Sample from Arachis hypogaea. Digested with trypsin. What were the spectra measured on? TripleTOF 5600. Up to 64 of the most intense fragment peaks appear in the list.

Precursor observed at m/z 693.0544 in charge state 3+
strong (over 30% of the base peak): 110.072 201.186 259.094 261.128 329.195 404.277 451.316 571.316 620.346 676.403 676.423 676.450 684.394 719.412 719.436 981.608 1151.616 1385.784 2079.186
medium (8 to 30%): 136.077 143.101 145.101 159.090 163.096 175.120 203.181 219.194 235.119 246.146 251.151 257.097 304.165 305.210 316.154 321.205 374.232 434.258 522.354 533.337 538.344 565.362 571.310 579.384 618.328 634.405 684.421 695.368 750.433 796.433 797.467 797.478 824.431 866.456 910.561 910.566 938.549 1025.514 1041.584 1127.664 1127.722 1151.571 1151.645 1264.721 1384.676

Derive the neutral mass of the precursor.
M = (m/z − 1.00728) × 3 = 2076.141 Da.

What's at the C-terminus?
That is lysine (K).

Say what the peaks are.
- immonium H, 110.07
- tag ion, 305.21
- b1, 404.28
- y1, 451.32
- y2, 522.35
- y3, 579.38
- b3, 620.35
- y4, 676.42
- b4, 719.44
- y7, 1041.58
- b8, 1151.62
- b9, 1264.72

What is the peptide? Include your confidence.
[iTRAQ8plex]-VSEVFAVDIHPGAK[iTRAQ8plex]
Confidence: 0.99

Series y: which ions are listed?
y1, y2, y3, y4 and y7.

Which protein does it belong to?
serine O-acetyltransferase (Ahy_B07g088804, A0A444YFK6), residues 241 to 254 (not unique: other genes encoding it, 1).

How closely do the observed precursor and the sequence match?
Error in ppm: -20.0 (calculated m/z 693.0682).

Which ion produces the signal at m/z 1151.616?
For m/z 1151.616, the assignment is b8: the first 8 residues (VSEVFAVD), charge 1+.